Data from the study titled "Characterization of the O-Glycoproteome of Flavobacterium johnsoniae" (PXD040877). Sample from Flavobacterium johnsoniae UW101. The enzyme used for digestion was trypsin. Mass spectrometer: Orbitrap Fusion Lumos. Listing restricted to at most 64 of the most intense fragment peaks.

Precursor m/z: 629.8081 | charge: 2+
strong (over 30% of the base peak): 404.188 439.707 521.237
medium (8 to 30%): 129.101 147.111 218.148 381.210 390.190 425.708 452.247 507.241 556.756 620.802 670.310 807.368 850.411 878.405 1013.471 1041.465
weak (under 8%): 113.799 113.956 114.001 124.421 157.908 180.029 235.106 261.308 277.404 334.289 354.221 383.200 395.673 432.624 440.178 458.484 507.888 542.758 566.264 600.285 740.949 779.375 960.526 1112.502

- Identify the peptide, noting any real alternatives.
  RPEESAHAYAK
P(correct): 0.99

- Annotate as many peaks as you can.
  129.10 y1-H2O, 147.11 y1, 218.15 y2, 235.11 int AY, 381.21 y3, 383.20 b3, 395.67 b7-NH3 2+, 404.19 b7 2+, 439.71 b8 2+, 452.25 y4, 521.24 b9 2+, 542.76 y10-H2O 2+, 556.76 b10 2+, 620.80 parent-H2O 2+, 670.31 b6, 779.38 a7, 807.37 b7, 850.41 a8, 878.41 b8, 1013.47 a9, 1041.47 b9, 1112.50 b10

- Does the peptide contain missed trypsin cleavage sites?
  Missed sites: 0.

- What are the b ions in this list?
  b3, b6, b7, b8, b9 and b10.

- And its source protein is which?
  Ferrochelatase (hemH, A5FLE0), residues 53 to 63.

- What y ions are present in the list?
  y1, y2, y3 and y4.